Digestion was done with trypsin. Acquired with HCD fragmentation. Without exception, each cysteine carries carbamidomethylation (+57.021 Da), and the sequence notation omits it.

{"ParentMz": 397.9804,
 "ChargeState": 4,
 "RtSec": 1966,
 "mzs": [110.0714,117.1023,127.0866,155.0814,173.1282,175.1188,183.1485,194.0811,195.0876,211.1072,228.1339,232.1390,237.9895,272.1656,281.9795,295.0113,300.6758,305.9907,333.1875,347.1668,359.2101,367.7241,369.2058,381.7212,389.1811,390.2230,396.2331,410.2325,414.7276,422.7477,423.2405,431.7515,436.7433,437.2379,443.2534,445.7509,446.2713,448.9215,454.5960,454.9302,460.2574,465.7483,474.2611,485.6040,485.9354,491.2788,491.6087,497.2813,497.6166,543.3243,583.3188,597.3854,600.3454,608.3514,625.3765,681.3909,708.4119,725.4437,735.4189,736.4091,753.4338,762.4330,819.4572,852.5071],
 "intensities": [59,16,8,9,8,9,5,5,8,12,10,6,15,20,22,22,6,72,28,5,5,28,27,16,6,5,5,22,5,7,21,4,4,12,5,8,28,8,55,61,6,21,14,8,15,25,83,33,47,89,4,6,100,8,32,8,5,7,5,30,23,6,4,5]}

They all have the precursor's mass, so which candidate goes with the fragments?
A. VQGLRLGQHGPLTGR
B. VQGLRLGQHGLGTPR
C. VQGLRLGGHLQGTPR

(A)
Totals of matched b and y ions: 14 for A, 11 for B and 5 for C.

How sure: 0.99
Ions assigned:
  175.1188 y1
  232.1390 y2
  333.1875 y3
  446.2713 y4
  543.3243 y5
  272.1656 y5(2+)
  600.3454 y6
  300.6758 y6(2+)
  369.2058 y7(2+)
  681.3909 y13(2+)
  454.5960 y13(3+)
  497.2813 y14(3+)
  228.1339 b2
  852.5071 b8
  583.3188 y6-NH3
  736.4091 y14-H2O(2+)
  211.1072 b2-NH3
  127.0866 GP-CO internal
  155.0814 GP internal
  195.0876 HG internal
  110.0714 immonium H
  454.9302 y13(3+) iso1
  497.6166 y14(3+) iso1